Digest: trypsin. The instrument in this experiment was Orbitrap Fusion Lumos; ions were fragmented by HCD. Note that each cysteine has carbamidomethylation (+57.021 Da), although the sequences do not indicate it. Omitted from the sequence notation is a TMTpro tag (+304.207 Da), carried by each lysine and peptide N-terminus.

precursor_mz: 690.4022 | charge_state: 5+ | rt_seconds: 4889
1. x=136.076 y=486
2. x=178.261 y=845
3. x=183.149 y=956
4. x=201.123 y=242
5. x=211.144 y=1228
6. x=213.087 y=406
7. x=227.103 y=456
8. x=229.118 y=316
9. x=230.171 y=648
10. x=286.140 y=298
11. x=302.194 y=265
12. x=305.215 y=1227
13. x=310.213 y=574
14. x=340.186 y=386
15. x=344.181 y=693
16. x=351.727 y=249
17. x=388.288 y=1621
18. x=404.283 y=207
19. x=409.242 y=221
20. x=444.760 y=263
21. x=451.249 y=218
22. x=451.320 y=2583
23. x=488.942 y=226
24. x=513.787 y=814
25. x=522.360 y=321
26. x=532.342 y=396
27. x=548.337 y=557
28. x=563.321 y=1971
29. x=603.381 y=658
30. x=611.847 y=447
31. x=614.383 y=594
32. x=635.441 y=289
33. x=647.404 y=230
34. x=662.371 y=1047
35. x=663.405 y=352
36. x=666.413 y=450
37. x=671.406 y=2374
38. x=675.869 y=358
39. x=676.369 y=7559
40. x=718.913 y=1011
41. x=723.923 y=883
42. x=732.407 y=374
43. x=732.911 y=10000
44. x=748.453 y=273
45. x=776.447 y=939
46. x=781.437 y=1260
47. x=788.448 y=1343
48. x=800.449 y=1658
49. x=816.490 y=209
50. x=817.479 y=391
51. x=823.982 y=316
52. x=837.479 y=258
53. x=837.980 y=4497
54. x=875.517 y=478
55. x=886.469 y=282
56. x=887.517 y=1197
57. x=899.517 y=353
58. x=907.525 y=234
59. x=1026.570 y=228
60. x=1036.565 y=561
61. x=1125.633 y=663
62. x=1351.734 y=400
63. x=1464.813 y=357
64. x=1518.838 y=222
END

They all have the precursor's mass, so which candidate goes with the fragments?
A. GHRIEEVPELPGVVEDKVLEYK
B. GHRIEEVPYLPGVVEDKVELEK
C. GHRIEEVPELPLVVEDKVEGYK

The peptide is GHRIEEVPELPLVVEDKVEGYK (C). The matched b and y ions number 15 for A, 6 for B and 22 for C.

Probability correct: 99%
Fragment annotation: 136.076 Y immonium, 183.149 int LP-CO, 201.123 int EV-CO, 211.144 int LP, 227.103 int PE, 229.118 int EV, 286.140 int VEG, 305.215 whole tag, 310.213 int PLV, 340.186 int PEL, 451.249 b_9³⁺, 451.320 y_1, 488.942 b_10³⁺, 513.787 b_6²⁺, 548.337 int DK, 563.321 b_7²⁺, 611.847 b_8²⁺, 614.383 y_2, 647.404 int DKV, 666.413 y_6²⁺, 671.406 y_3, 676.369 b_9²⁺, 723.923 y_7²⁺, 732.911 b_10²⁺, 776.447 int VEDK, 781.437 b_11²⁺, 788.448 y_8²⁺, 800.449 y_4, 837.980 b_12²⁺, 887.517 b_13²⁺, 899.517 y_5, 1026.570 b_6, 1125.633 b_7, 1351.734 b_9, 1464.813 b_10